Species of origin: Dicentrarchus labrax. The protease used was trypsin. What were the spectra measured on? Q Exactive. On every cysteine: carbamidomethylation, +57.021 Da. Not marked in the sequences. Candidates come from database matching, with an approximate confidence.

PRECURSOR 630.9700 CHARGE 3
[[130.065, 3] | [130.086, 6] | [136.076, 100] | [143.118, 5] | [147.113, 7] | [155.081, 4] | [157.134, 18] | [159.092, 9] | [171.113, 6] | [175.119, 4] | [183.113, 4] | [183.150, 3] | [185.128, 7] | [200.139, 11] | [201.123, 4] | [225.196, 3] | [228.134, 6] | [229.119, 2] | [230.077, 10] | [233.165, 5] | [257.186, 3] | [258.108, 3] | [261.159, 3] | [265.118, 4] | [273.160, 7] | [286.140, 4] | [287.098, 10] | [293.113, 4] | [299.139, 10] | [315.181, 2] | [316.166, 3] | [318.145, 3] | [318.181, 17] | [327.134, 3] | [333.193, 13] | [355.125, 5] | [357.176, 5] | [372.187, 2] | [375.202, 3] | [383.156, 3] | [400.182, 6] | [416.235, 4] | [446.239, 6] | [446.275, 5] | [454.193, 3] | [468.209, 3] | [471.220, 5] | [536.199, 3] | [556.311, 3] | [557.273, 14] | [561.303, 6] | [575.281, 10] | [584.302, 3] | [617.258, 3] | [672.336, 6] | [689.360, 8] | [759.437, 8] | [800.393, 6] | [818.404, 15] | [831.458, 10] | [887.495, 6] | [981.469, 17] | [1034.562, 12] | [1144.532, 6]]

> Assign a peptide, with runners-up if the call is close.
#1 AINDGLYYYEQDLWK, 0.99

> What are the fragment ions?
130.09 y1-NH3; 136.08 Imm-Y; 143.12 int. GL-CO; 147.11 y1; 157.13 a2; 159.09 Imm-W; 171.11 int. GL; 185.13 b2; 200.14 int. IN-CO; 201.12 int. DL-CO; 228.13 int. IN; 229.12 int. DL; 230.08 int. ND; 258.11 int. EQ; 265.12 int. YE-CO; 286.14 int. DGL; 287.10 int. NDG; 293.11 int. YE; 299.14 int. YY-CO; 315.18 y2-H2O; 316.17 y2-NH3; 327.13 int. YY; 333.19 y2; 357.18 int. QDL; 400.18 int. INDG; 446.28 y3; 454.19 b5-NH3; 471.22 b5; 536.20 int. YEQD; 556.31 a6; 561.30 y4; 584.30 b6; 672.34 y5-NH3; 689.36 y5; 800.39 y6-H2O; 818.40 y6; 981.47 y7; 1144.53 y8

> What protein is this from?
La ribonucleoprotein 1B (A0A8P4KE91), residues 645 to 659 (shared; other genes: 4).

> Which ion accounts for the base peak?
Ion: Imm-Y. m/z: 136.076. Corresponds to the immonium ion of tyrosine.